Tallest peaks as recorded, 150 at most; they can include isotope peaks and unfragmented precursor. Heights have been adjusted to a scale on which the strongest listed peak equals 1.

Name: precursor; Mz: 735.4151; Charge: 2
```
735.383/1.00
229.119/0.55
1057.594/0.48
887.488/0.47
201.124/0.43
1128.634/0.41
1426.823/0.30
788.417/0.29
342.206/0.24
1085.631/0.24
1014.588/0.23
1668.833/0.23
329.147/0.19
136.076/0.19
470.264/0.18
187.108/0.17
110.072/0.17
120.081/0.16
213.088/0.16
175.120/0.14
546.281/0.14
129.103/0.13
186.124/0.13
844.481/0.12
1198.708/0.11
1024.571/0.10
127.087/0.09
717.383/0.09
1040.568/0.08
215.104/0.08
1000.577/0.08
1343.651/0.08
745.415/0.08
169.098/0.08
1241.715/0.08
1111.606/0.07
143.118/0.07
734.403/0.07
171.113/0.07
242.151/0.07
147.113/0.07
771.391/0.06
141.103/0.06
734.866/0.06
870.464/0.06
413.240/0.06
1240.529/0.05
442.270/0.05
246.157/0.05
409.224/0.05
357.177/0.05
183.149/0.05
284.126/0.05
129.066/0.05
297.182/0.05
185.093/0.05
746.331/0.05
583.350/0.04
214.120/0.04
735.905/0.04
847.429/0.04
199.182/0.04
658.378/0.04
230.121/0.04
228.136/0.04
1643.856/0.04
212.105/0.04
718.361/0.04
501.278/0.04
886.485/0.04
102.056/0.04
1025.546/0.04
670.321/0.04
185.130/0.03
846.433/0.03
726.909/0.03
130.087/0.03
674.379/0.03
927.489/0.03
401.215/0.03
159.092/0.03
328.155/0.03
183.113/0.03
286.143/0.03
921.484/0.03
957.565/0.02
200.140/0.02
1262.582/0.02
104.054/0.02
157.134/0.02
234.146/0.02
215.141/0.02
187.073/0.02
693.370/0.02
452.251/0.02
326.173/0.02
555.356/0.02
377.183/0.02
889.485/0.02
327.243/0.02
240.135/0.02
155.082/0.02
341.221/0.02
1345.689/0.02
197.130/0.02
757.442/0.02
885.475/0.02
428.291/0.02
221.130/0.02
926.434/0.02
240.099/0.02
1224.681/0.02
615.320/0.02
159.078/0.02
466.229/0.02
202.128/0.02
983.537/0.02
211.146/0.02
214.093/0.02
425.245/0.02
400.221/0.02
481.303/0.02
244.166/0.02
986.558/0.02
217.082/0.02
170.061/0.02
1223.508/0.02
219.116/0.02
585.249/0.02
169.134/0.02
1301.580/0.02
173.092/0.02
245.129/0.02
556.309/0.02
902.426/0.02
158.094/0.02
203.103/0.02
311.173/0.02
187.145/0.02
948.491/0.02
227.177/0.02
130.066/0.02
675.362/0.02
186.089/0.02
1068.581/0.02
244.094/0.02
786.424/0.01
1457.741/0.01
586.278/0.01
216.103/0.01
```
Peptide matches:
1. DLLAGIVAK(+43.01)HYAR - 90%
Modifications: carbamylation on K9; Elemental formula: C66H108N20O18; Mass error: +0.4 ppm; Intensity explained: 45%; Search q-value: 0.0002; Order not fixed by the main ion series: D1-L2
Interpreted peaks:
y(1) 175.120
y(2) 246.157
y(3) 409.224
y(4) 546.281
y(5) 717.383
y(6) 788.417
y(7) 887.488
y(8) 1000.577
y(9) 1057.594
y(10) 1128.634
y(11) 1241.715
b(2) 229.119
b(3) 342.206
b(4) 413.240
b(5) 470.264
b(6) 583.350
b(11) 1224.681
y(1)-NH3 158.094
y(6)-NH3 771.391
y(7)-NH3 870.464
y(8)-NH3 983.537
y(9)-NH3 1040.568
y(10)-NH3 1111.606
y(10)-NH3++ 556.309
b(5)-H2O 452.251
a(2) 201.124
a(5) 442.270
a(6) 555.356
prec-NH3++ 726.909
AG internal 129.066
GI-CO internal 143.118
LA-CO internal 157.134
GI internal 171.113
LA internal 185.130
LL-CO internal 199.182
LL internal 227.177
LAG internal 242.151
AGIV internal 341.221
Imm-H 110.072
Imm-Y 136.076
a(2) isotope 202.128
b(2) isotope 230.121

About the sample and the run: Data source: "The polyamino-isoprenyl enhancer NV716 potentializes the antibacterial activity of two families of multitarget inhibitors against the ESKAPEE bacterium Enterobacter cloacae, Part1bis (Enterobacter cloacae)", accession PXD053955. Species of origin: Enterobacter cloacae. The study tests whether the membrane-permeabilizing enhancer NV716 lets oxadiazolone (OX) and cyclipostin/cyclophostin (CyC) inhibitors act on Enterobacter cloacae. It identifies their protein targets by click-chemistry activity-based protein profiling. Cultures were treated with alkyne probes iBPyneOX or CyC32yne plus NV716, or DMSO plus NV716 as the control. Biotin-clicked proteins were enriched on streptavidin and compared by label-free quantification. Recorded for this sample: strain: ATCC 23355; material: cell lysate; extract: streptavidin enrichment of click-labelled proteins. The digest was prepared with trypsin. Instrument | Q Exactive Plus. Where isotope peaks gave a fragment's charge, it was converted to its singly charged m/z.